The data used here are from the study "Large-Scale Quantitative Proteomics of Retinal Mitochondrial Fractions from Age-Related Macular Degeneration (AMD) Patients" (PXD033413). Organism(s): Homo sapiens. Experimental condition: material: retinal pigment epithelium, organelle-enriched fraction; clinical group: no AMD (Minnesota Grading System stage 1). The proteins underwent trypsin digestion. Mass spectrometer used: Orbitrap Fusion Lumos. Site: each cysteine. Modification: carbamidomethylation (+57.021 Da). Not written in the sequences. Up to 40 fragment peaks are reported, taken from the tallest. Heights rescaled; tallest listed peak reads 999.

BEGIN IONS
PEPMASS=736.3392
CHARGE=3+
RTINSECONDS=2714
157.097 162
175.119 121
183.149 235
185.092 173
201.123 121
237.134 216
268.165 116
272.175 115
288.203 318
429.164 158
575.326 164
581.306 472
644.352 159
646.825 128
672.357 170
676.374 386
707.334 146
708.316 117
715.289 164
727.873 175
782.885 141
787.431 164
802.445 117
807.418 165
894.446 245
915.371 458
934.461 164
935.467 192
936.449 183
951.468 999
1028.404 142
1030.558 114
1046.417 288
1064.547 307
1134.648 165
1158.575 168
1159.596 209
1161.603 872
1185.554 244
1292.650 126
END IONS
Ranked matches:
  SPEDSQAAEMPIGSMTASNRK	almost certain, 99%
Calculated monoisotopic mass: 2205.9994 Da
Precursor mass error: -1.7 ppm
Matched intensity: 61%
Bond coverage: 12 of 20
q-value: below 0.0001
Protein: Zinc transporter ZIP12 (SLC39A12, Q504Y0)
Taxon: Homo sapiens
Precursor neutral mass: 2205.996 Da
Interpreted peaks: 157.097 a2 | 185.092 b2 | 268.165 int(PIG) | 429.164 b4 | 575.326 y5 | 581.306 y11^2+ | 646.825 y12^2+ | 676.374 y6 | 707.334 y20^3+ | 715.289 b7 | 807.418 y7 | 894.446 y8 | 915.371 b9 | 951.468 y9 | 1028.404 b10-18 | 1046.417 b10 | 1064.547 y10 | 1161.603 y11 | 1292.650 y12